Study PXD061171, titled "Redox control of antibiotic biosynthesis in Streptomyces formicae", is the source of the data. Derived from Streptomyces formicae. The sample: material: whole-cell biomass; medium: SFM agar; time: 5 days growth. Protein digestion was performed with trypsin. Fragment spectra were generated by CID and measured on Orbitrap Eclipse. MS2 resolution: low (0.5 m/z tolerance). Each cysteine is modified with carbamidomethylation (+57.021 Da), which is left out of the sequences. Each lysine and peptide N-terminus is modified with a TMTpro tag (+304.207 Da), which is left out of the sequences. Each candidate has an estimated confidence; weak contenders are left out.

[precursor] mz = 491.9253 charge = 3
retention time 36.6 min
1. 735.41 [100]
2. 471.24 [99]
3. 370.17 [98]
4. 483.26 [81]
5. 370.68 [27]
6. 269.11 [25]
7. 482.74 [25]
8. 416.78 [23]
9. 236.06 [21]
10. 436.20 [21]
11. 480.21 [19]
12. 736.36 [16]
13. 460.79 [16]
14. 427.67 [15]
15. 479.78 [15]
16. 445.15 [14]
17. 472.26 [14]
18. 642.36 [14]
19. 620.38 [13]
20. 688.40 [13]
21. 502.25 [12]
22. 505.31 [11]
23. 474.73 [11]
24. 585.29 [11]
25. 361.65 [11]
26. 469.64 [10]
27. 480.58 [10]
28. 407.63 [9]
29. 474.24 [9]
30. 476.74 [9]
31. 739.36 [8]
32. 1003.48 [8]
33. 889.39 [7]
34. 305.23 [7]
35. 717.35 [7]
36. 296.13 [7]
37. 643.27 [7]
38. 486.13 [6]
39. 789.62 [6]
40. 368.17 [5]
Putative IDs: {"TVDDPGNPQAR": "99%"}
Modifications: only the fixed ones
Formula: C55[13C]7H101N17[15N]2O22
Calculated monoisotopic mass: 1472.7544 Da
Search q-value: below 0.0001
Organism: Streptomyces formicae
Measured neutral mass: 1472.754 Da
Residues whose order the peaks leave open: T1-V2, P8-R11
Ion assignments:
236.06 y4^2+
368.17 b4^2+
370.17 y7^2+
416.78 b5^2+
427.67 y8^2+
436.20 b6-H2O^2+
445.15 b6^2+
471.24 y4
472.26 y4 M+1
486.13 parent-H2O^3+
502.25 b7^2+
505.31 b2
585.29 y5
620.38 b3
642.36 y6
643.27 y6 M+1
717.35 b4-H2O
735.41 b4
736.36 b4 M+1
739.36 y7
889.39 b6
1003.48 b7